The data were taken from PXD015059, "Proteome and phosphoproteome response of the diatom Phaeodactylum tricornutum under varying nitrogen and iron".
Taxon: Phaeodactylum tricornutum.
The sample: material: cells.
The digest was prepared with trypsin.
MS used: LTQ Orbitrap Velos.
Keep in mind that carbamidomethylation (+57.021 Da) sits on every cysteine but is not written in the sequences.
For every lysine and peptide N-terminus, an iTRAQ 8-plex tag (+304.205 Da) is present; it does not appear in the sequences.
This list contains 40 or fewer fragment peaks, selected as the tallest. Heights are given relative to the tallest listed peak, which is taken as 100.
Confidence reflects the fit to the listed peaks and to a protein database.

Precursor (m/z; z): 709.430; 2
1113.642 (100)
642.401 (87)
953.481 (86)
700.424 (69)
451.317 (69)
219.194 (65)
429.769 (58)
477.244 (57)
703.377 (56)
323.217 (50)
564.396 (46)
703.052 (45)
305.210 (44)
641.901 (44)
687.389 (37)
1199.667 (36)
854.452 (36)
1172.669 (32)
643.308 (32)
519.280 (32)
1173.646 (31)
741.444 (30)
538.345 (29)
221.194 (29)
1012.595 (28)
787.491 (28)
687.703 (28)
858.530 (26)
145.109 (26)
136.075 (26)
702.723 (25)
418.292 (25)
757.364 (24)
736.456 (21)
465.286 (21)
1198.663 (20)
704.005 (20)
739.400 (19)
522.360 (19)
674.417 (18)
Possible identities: {"TYLGDLK": "95%"}
PTMs: only the fixed ones
Molecular formula: C51[13C]14H108N14[15N]2O18
Cleavages seen: 4 of 6
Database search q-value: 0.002
Observed mass: 1416.845 Da
Residues the ladder does not order: Y2-L3, G4-D5
Labelled peaks:
- prec-H2O++, 700.424
- y1, 451.317
- y2, 564.396
- whole tag, 305.210
- b5, 854.452
- y6, 1012.595
- Y immonium, 136.075
- y4, 736.456